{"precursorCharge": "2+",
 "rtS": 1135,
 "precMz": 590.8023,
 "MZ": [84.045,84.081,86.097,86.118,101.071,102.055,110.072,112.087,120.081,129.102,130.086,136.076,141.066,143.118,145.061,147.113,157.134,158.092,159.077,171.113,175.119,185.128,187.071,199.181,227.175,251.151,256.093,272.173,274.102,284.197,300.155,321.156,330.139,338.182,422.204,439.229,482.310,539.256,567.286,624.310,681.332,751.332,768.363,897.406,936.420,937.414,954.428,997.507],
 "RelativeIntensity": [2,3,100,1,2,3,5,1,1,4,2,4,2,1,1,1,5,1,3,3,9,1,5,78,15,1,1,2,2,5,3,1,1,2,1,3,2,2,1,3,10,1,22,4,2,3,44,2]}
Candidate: LIGESGGQTYR, 99%
Modifications: none
Formula: C50H81N15O18
Theoretical neutral mass: 1179.5884 Da
Share of listed intensity explained: 90%
Bonds covered: 9 of 10
Order taken from the database: none
Matched peaks: 84.045 (imm. E-H2O); 86.097 (imm. L/I); 101.071 (imm. Q); 102.055 (imm. E); 112.087 (imm. R-NH3); 136.076 (imm. Y); 143.118 (IG-CO internal); 145.061 (SG internal); 158.092 (y1-NH3+); 159.077 (GE-CO internal); 171.113 (IG internal); 175.119 (y1+); 187.071 (GE internal); 199.181 (a2+); 227.175 (b2+); 256.093 (GES-H2O internal); 274.102 (GES internal); 284.197 (b3+); 300.155 (IGE internal); 321.156 (y2-NH3+); 330.139 (SGGQ internal); 338.182 (y2+); 422.204 (y3-NH3+); 439.229 (y3+); 567.286 (y4+); 624.310 (y5+); 681.332 (y6+); 751.332 (y7-NH3+); 768.363 (y7+); 897.406 (y8+); 936.420 (y9-H2O+); 954.428 (y9+)

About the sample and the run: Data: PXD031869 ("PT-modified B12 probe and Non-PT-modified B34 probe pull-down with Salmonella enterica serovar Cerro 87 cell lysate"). The origin of the sample is Salmonella enterica subsp. enterica serovar Cerro. Proteins were proteolysed with trypsin. The mass spectrometer used for acquisition was Q Exactive.